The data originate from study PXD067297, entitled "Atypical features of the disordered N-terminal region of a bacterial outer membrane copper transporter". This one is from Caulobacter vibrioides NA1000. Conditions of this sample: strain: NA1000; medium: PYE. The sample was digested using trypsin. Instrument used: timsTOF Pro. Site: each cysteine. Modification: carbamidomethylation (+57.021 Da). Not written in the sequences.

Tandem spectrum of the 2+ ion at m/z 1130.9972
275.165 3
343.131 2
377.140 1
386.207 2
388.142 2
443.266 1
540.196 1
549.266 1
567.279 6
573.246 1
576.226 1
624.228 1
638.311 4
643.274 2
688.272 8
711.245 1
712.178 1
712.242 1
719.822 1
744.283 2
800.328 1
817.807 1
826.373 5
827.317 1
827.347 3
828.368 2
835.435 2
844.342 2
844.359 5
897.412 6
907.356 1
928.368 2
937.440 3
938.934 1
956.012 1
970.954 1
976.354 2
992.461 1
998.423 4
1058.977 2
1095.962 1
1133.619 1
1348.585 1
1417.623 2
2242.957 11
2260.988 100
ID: NSADWNGVTANAYAGMAYEQK (good)
Modifications: none
Molecular formula: C97H141N27O34S
Mass error: -2.5 ppm
Intensity explained: 73%
Bond coverage: 7 of 20
Species: Caulobacter vibrioides
Neutral mass: 2259.980 Da
Explained peaks: [(386.207, "y(3)-H2O"), (388.142, "b(4)"), (549.266, "y(4)-H2O"), (567.279, "y(4)"), (638.311, "y(5)"), (688.272, "b(6)"), (826.373, "y(7)"), (827.317, "b(8)-NH3"), (844.359, "b(8)"), (897.412, "y(8)"), (928.368, "b(9)-NH3"), (937.440, "y(17)++"), (998.423, "b(10)-H2O"), (1417.623, "y(13)"), (2260.988, "precursor")]